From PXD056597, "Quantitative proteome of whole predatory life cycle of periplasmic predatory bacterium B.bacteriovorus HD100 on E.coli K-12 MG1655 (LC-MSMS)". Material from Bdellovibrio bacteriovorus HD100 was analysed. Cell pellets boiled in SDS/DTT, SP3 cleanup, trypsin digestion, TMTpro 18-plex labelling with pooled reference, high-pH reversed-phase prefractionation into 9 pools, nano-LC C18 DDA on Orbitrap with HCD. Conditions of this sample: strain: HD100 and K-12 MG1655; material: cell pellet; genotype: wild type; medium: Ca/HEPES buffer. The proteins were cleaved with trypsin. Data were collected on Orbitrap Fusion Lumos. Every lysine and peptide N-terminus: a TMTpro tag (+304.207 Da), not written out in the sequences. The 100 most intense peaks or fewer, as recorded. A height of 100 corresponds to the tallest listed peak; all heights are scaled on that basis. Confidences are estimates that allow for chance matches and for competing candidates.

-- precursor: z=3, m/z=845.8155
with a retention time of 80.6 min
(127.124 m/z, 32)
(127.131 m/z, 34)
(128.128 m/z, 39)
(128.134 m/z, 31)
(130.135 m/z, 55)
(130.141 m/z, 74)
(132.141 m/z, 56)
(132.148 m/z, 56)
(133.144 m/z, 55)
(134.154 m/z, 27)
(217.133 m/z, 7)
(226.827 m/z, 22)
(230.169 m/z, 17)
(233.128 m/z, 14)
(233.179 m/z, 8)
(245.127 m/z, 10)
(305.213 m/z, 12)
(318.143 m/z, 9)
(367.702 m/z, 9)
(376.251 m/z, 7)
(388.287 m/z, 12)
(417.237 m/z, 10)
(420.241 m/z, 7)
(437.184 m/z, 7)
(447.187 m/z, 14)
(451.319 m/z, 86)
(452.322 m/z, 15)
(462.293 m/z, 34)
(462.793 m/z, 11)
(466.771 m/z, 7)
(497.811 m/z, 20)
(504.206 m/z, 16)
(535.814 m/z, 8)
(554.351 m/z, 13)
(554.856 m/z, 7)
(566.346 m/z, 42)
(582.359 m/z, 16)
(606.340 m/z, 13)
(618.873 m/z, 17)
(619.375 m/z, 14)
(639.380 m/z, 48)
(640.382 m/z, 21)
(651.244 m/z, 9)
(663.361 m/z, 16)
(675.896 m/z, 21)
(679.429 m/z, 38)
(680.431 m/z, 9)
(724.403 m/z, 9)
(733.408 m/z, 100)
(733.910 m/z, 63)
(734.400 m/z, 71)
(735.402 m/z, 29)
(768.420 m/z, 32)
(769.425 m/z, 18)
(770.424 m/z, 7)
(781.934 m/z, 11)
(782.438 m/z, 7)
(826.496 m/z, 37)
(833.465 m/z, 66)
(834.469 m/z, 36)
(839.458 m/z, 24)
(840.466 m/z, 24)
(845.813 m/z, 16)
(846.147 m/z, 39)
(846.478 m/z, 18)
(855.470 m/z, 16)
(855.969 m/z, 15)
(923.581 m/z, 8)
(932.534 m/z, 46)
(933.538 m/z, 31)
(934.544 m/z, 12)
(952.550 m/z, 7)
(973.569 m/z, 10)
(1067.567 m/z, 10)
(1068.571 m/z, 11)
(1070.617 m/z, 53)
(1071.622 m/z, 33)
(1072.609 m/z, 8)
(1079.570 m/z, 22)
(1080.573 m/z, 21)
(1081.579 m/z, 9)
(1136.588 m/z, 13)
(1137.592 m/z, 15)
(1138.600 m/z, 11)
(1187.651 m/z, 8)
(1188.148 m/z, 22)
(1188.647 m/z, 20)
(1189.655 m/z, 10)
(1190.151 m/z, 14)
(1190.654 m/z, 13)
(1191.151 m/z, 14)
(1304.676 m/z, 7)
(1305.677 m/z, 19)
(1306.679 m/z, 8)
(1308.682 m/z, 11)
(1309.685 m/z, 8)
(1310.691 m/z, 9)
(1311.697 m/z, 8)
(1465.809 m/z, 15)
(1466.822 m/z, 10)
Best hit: AKDALENDPFFLDK
Estimated confidence: 99%
PTMs: only the fixed ones | Monoisotopic mass: 2534.4202 Da | Intensity explained: 57% | Backbone bonds with an ion: 12 of 13 | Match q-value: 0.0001 | Protein's organism: Bdellovibrio bacteriovorus | Observed mass: 2534.425 Da
Annotation: 451.319 [y1+ +K], 566.346 [y2+ +D], 679.429 [y3+ +L], 826.496 [y4+ +F], 973.569 [y5+ +F], 1070.617 [y6+ +P], 535.814 [y6++], 376.251 [b1+ +A], 923.581 [b3+ +KD], 462.293 [b3++], 497.811 [b4++ +A], 554.351 [b5++ +L], 618.873 [b6++ +E], 675.896 [b7++ +N], 1465.809 [b8+ +D], 733.408 [b8++], 781.934 [b9++ +P], 855.470 [b10++ +F], 724.403 [b8-H2O++], 845.813 [precursor+++], 217.133 [PF-CO internal], 245.127 [PF internal], 619.375 [KDA internal], 305.213 [tag ion], 127.124 [tag reporter], 127.131 [tag reporter], 128.128 [tag reporter], 128.134 [tag reporter], 130.135 [tag reporter], 130.141 [tag reporter], 132.141 [tag reporter], 132.148 [tag reporter], 133.144 [tag reporter], 134.154 [tag reporter], 452.322 [y1+ M+1], 462.793 [b3++ M+1], 554.856 [b5++ M+1], 680.431 [y3+ M+1], 733.910 [b8++ M+1], 782.438 [b9++ M+1], 846.147 [precursor+++ M+1], 846.478 [precursor+++ M+2], 855.969 [b10++ M+1], 1071.622 [y6+ M+1], 1466.822 [b8+ M+1]
Likely also present: DSVGAVVM(ox)GPYADLAEGMK, charge 3, m/z 845.44; its peaks: 582.359 [y2+], 606.340 [b3+], 639.380 [y3+], 663.361 [b4+], 734.400 [b5+], 768.420 [y4+], 833.465 [b6+], 839.458 [y5+], 932.534 [b7+], 1067.567 [y7+], 1079.570 [b8+], 1136.588 [b9+], 1138.600 [y8+]